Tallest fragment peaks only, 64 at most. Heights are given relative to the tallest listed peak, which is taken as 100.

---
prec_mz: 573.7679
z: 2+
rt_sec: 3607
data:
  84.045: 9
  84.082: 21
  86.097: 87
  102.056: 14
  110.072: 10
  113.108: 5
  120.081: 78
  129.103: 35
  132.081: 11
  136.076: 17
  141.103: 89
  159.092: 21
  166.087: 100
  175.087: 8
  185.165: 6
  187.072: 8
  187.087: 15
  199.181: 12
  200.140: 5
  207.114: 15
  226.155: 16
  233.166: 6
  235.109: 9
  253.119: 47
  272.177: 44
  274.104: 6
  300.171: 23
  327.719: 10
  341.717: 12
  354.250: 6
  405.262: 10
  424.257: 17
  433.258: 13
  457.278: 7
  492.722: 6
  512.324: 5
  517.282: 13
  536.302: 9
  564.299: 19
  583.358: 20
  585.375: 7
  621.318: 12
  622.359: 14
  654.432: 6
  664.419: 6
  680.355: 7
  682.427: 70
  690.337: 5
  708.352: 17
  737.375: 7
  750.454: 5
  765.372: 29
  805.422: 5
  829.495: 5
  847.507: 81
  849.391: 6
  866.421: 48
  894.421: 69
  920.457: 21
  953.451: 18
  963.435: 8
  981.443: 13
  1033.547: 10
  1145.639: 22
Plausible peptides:
- RYIMGSGESF (0.99)
PTMs: none; Theoretical neutral mass: 1145.5175 Da; Explained intensity: 48%; Bonds covered: 7 of 9; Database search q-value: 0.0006; Source protein: Putative GTP-binding protein 6 (GTPBP6, O43824); Position in protein: 247-256; Residues whose order the peaks leave open: R1-I3
What each peak is: y1 166.087, Imm-L/I 86.097, Imm-F 120.081, b8 894.421, a8 866.421, y2 253.119, b7 765.372, b4 564.299, a9 953.451, Imm-Y 136.076, b6 708.352, Imm-E 102.056, b9 981.443, b3 433.258, b5 621.318, a3 405.262, Imm-E-H2O 84.045, y2-H2O 235.109, a4 536.302, b9-H2O 963.435, a6 680.355, a7 737.375, internal SGE 274.104, b6-H2O 690.337

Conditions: The sample is from Homo sapiens. Conditions of this sample: extract: MHC class I immunoprecipitated peptides. These are peptides measured without any protease digest. Mass spectrometer: orbitrap.